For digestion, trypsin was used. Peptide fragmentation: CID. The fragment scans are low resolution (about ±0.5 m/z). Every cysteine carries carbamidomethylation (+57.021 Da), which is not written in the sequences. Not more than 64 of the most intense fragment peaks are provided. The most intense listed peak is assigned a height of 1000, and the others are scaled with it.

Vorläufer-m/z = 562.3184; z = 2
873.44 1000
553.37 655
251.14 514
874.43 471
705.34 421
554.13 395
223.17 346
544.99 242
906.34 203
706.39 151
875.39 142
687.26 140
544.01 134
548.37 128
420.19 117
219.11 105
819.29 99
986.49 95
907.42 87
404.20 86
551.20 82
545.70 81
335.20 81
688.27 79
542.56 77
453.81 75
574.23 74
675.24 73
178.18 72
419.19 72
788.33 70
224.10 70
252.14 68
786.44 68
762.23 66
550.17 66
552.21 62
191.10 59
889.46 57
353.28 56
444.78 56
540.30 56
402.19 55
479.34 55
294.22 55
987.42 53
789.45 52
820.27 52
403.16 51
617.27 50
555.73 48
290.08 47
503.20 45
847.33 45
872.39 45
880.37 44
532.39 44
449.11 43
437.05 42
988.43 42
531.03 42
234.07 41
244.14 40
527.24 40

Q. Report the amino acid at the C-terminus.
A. Lysine, K.

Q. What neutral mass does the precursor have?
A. The neutral mass is 1122.622 Da, from (m/z − 1.00728) × 2.

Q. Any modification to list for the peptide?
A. No modification to report.

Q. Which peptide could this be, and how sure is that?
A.
1. HISVIAVCPK (99%)

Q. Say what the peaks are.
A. 223.17 = a2, 244.14 = y2, 251.14 = b2, 404.20 = y3, 419.19 = b4-18, 420.19 = b4-17, 503.20 = y4, 532.39 = b5-18, 553.37 = prec-18(2+), 574.23 = y5, 687.26 = y6, 688.27 = y6 iso1, 786.44 = y7, 873.44 = y8, 874.43 = y8 iso1, 880.37 = b8, 986.49 = y9, 987.42 = y9 iso1